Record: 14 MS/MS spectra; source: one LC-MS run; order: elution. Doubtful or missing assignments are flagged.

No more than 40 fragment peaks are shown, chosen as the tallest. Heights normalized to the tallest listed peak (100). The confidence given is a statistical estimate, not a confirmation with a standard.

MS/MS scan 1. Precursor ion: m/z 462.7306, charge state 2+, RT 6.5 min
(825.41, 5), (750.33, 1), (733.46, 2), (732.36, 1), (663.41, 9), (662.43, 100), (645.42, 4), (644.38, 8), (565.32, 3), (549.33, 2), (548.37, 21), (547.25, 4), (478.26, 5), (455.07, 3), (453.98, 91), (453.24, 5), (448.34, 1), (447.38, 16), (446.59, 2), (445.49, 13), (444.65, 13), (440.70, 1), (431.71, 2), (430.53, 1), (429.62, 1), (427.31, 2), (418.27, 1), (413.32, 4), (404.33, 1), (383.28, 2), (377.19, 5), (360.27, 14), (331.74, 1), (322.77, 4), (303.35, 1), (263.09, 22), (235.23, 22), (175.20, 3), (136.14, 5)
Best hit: VYNTSGQR (99%)
Modified residues: none
Measured neutral mass: 923.447 Da
Peak identities:
136.14,imm Y
175.20,y1+
235.23,a2+
263.09,b2+
322.77,y6-H2O++
360.27,y3+
377.19,b3+
413.32,y7++
447.38,y4+
448.34,y4+ isotope
453.98,precursor-H2O++
478.26,b4+
547.25,b5-H2O+
548.37,y5+
549.33,y5+ isotope
565.32,b5+
644.38,y6-H2O+
662.43,y6+
663.41,y6+ isotope
732.36,b7-H2O+
825.41,y7+

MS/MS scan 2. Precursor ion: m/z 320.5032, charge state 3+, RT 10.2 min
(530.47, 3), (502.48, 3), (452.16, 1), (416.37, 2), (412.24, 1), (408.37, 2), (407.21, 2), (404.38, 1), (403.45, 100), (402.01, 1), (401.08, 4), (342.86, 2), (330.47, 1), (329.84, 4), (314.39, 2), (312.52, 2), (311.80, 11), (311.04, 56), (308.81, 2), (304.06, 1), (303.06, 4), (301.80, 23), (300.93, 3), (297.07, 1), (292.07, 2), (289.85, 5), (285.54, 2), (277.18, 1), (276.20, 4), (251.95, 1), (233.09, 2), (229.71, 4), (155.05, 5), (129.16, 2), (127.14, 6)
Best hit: GPFRPEEK (99%)
Modified residues: none
Measured neutral mass: 958.488 Da
Peak identities:
127.14,a2+
155.05,b2+
229.71,b4++
276.20,y2+
301.80,y7+++
329.84,y5++
403.45,y6++
407.21,b7++

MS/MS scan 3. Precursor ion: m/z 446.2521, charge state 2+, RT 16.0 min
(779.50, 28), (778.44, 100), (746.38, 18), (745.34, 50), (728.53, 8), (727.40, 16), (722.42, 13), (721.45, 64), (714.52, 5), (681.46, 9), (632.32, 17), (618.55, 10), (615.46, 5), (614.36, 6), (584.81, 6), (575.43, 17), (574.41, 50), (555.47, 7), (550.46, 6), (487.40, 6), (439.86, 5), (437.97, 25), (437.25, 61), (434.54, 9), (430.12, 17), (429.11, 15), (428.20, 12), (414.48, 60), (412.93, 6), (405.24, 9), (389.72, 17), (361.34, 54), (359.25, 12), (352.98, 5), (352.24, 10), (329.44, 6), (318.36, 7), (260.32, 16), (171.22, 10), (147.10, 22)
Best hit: IGM[Oxidation]SQVIK (99%)
Modified residues: oxidation on M3
Measured neutral mass: 890.490 Da
Peak identities:
147.10,y1+
171.22,b2+
260.32,y2+
318.36,b3+
352.24,y6-H2O++
359.25,y3+
361.34,y6++
389.72,y7++
405.24,b4+
437.25,precursor-H2O++
487.40,y4+
574.41,y5+
575.43,y5+ isotope
614.36,b6-H2O+
632.32,b6+
721.45,y6+
722.42,y6+ isotope
727.40,b7-H2O+
728.53,b7-H2O+ isotope
745.34,b7+
746.38,b7+ isotope
778.44,y7+
779.50,y7+ isotope

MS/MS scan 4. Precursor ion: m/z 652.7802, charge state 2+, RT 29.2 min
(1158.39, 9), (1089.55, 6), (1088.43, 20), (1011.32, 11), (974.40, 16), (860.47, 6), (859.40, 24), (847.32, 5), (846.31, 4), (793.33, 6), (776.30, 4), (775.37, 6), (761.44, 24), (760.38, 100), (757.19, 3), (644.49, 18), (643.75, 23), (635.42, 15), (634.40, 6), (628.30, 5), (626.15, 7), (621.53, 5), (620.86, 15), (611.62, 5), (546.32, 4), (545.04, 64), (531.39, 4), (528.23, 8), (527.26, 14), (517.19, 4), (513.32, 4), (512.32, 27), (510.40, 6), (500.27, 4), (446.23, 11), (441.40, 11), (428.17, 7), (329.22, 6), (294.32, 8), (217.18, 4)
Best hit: SENDVTM[Oxidation]AM[Oxidation]FK (99%)
Modified residues: oxidation on M7 and oxidation on M9
Protein match: Late endosomal/lysosomal adaptor and MAPK and MTOR activator 5 (A0A8W8M3A1)
Measured neutral mass: 1303.546 Da
Peak identities:
217.18,b2+
294.32,y2+
428.17,b4-H2O+
441.40,y3+
446.23,b4+
512.32,y4+
513.32,y4+ isotope
517.19,a5+
527.26,b5-H2O+
545.04,y9++ or b5+
628.30,b6-H2O+
643.75,precursor-H2O++
760.38,y6+
761.44,y6+ isotope
775.37,b7-H2O+
793.33,b7+
846.31,b8-H2O+
847.32,b8-NH3+
859.40,y7+
860.47,y7+ isotope
974.40,y8+
1011.32,b9+
1088.43,y9+
1089.55,y9+ isotope
1158.39,b10+

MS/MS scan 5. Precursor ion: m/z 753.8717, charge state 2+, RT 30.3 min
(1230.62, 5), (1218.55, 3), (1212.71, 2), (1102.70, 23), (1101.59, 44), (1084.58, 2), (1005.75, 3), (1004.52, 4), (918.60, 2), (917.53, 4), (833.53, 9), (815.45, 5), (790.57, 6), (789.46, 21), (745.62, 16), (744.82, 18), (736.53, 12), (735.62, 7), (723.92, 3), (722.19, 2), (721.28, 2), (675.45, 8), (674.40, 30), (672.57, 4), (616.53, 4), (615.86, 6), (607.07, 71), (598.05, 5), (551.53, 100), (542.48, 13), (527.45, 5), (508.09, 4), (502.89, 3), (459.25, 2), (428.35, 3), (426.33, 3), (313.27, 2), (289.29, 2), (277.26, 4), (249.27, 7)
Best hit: YLEPSKDFTHNR (99%)
Modified residues: none
Measured neutral mass: 1505.729 Da
Peak identities:
249.27,a2+
277.26,b2+
289.29,y2+
426.33,y3+
459.25,y7++
502.89,y8++
527.45,y4+
542.48,y9-H2O++
551.53,y9++
607.07,y10-H2O++
615.86,y10++
672.57,y11++
674.40,y5+
675.45,y5+ isotope
744.82,precursor-H2O++
789.46,y6+
790.57,y6+ isotope
815.45,b7-H2O+
833.53,b7+
917.53,y7+
918.60,y7+ isotope
1004.52,y8+
1084.58,y9-NH3+
1101.59,y9+
1102.70,y9+ isotope
1212.71,y10-H2O+
1218.55,b10+
1230.62,y10+

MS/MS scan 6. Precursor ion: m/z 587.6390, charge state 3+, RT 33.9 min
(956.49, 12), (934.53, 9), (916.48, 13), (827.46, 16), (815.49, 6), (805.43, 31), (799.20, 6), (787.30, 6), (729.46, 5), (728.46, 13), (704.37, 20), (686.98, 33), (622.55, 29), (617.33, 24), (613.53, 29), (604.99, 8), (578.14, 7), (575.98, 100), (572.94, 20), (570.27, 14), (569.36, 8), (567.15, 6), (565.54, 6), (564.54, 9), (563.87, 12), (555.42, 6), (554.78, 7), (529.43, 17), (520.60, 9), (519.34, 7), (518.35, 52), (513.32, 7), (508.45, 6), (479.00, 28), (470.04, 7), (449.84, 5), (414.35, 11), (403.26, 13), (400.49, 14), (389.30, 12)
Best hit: LGDKVTNVETSVENQK (99%)
Modified residues: none
Protein match: Copper transport protein ATOX1 (A0A8W8L3T9)
Measured neutral mass: 1759.895 Da
Peak identities:
389.30,y3+
403.26,y7++
414.35,b4+ or b8++
479.00,b9++
508.45,y9-H2O++
513.32,b5+
518.35,y4+
519.34,y4+ isotope
529.43,b10++
563.87,b11-H2O++
572.94,b11++
613.53,b12-H2O++
617.33,y5+
622.55,b12++
686.98,b13++
704.37,y6+
728.46,b7+
805.43,y7+
815.49,y15-H2O++
827.46,b8+
916.48,y8-H2O+
934.53,y8+
956.49,b9+

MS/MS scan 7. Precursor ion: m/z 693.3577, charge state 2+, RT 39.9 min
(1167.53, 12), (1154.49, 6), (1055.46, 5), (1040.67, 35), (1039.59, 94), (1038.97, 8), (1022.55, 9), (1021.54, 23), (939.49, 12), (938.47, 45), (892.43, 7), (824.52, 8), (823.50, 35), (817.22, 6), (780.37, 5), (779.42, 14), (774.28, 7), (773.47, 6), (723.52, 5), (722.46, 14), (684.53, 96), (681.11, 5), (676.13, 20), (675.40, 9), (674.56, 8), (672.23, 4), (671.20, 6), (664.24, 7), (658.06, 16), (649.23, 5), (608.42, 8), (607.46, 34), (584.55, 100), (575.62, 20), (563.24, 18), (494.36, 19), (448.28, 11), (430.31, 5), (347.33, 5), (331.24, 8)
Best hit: AFKTDTDLYVGR (99%)
Modified residues: none
Measured neutral mass: 1384.701 Da
Peak identities:
331.24,y3+
347.33,b3+
430.31,b4-H2O+
448.28,b4+
494.36,y4+
563.24,b5+
584.55,y10++
607.46,y5+
608.42,y5+ isotope
658.06,y11++
664.24,b6+
684.53,precursor-H2O++
722.46,y6+
723.52,y6+ isotope
779.42,b7+
780.37,b7+ isotope
823.50,y7+
824.52,y7+ isotope
892.43,b8+
938.47,y8+
939.49,y8+ isotope
1021.54,y9-H2O+
1039.59,y9+
1040.67,y9+ isotope
1055.46,b9+
1154.49,b10+
1167.53,y10+

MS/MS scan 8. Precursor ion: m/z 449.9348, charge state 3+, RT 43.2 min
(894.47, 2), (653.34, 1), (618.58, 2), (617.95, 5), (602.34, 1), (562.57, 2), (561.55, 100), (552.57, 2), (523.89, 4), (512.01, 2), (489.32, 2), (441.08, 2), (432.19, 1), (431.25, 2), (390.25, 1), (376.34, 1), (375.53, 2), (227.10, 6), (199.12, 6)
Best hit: LIVKYELVNEK (99%)
Modified residues: none
Measured neutral mass: 1346.783 Da
Peak identities:
199.12,a2+
227.10,b2+
390.25,y3+
489.32,y4+
552.57,y9-H2O++
561.55,y9++
602.34,y5+
617.95,y10++
894.47,y7+

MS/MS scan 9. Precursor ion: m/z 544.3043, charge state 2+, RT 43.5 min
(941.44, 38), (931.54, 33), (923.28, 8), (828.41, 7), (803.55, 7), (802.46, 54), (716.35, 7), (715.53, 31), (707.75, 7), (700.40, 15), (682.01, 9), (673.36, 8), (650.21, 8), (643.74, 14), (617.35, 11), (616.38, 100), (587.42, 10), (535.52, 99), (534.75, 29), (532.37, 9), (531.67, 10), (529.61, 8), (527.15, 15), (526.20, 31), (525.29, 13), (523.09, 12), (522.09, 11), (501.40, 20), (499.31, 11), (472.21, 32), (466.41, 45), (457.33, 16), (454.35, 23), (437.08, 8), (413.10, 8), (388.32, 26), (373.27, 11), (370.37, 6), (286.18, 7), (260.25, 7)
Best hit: GVESVDIQIK (99%)
Modified residues: none
Measured neutral mass: 1086.594 Da
Peak identities:
260.25,y2+
286.18,b3+
370.37,y3-H2O+
373.27,b4+
388.32,y3+
454.35,b5-H2O+
457.33,y8-H2O++
466.41,y8++
472.21,b5+
501.40,y4+
535.52,precursor-H2O++
587.42,b6+
616.38,y5+
617.35,y5+ isotope
700.40,b7+
715.53,y6+
716.35,y6+ isotope
802.46,y7+
803.55,y7+ isotope
828.41,b8+
931.54,y8+
941.44,b9+

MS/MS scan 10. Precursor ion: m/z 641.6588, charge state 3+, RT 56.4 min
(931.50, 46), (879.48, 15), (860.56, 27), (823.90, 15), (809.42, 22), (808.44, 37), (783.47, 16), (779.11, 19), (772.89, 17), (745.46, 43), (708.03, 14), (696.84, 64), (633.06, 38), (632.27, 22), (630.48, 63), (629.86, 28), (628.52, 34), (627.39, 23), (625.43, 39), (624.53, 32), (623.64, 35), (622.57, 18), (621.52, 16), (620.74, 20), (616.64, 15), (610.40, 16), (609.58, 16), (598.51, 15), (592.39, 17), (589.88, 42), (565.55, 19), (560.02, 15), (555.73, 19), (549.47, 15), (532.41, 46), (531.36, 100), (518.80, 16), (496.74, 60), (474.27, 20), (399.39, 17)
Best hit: DHASIQINIADVDPTTGR (90%)
Modified residues: none
Measured neutral mass: 1921.955 Da
Peak identities:
496.74,b9++
531.36,y5+
589.88,b11++
696.84,b13++
745.46,y7+
860.56,y8+
879.48,b8+
931.50,y9+

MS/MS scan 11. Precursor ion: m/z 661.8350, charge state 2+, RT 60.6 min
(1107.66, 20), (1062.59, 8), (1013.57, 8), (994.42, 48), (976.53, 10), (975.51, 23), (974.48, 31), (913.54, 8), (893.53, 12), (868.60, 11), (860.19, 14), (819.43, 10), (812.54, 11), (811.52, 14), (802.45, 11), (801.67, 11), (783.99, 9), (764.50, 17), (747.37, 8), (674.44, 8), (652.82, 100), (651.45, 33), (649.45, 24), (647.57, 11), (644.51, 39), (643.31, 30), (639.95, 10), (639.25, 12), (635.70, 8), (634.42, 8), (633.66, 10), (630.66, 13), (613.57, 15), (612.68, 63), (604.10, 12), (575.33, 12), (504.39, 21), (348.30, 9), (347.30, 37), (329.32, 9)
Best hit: NTITELFNENK (99%)
Modified residues: none
Measured neutral mass: 1321.655 Da
Peak identities:
329.32,b3+
504.39,y4+
651.45,y5+
652.82,precursor-H2O++
764.50,y6+
802.45,b7-NH3+
819.43,b7+
893.53,y7+
994.42,y8+
1062.59,b9+
1107.66,y9+

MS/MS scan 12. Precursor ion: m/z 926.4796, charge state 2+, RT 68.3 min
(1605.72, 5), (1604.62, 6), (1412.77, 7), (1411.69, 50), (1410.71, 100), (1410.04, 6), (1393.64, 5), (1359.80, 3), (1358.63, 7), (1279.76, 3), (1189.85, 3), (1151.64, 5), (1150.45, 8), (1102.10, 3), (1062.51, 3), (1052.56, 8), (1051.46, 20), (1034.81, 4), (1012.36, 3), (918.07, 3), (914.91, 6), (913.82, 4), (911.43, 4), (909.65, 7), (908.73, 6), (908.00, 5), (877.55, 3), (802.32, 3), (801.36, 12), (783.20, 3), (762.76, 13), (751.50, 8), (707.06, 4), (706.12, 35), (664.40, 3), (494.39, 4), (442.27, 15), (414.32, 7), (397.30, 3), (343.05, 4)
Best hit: GGVDIPYVQGDSGIFVTK (90%)
Modified residues: none
Measured neutral mass: 1850.945 Da
Peak identities:
414.32,a5+
442.27,b5+
494.39,y4+
664.40,y6+
706.12,y13++
751.50,y7+
762.76,y14++
783.20,b8-H2O+
801.36,b8+
802.32,b8+ isotope
911.43,b9-H2O+
1051.46,y10+
1052.56,y10+ isotope
1150.45,y11+
1151.64,y11+ isotope
1358.63,b14+
1359.80,b14+ isotope
1393.64,y13-NH3+
1410.71,y13+
1411.69,y13+ isotope
1604.62,b16+
1605.72,b16+ isotope

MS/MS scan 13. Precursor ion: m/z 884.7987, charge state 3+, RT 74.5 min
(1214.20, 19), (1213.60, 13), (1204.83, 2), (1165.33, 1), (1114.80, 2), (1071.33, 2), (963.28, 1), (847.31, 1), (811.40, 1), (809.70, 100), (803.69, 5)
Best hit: ILPTSSEFSDYEILENGDLLIKR (60%); alternatively other (40%)
Measured neutral mass: 2651.374 Da
Peak identities:
809.70,y21+++
1071.33,y18++
1114.80,y19++
1213.60,y21++

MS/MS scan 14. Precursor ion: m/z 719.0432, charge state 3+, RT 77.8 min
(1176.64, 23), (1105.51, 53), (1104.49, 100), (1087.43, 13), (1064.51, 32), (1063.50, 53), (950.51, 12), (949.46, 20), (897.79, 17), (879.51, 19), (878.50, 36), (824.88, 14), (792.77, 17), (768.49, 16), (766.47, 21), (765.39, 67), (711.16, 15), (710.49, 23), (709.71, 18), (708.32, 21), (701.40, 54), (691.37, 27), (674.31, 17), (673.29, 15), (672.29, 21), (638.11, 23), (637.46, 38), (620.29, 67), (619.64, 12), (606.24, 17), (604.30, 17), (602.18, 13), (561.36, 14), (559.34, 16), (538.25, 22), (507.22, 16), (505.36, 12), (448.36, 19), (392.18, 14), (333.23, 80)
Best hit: DYEVLVYPINALGFLDWK (99%)
Modified residues: none
Protein match: DM9-containing protein-2CgDM9CP-2 (A0A2L2BH67)
Measured neutral mass: 2154.108 Da
Peak identities:
333.23,y2+
448.36,y3+
507.22,b4+
561.36,y4+
602.18,b5-H2O+
604.30,b10++
620.29,b5+
637.46,y11++
691.37,y5-NH3+ or a6+
701.40,b6-H2O+
708.32,y5+
765.39,y6+
766.47,y6+ isotope
768.49,y13++
824.88,y14++
878.50,y7+
879.51,y7+ isotope
949.46,y8+
950.51,y8+ isotope
1063.50,y9+
1064.51,y9+ isotope
1176.64,y10+

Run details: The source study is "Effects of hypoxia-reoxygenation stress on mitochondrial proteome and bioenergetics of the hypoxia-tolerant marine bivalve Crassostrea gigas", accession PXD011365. Sample from Magallana gigas. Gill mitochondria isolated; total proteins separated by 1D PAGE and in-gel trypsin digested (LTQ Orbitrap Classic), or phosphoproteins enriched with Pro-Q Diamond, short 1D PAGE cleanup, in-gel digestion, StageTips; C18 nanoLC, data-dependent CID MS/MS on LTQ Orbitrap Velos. Sample details: material: gill mitochondria. The peptides come from proteins digested with trypsin. Frag. method: CID. MS2 resolution: low (0.5 m/z tolerance).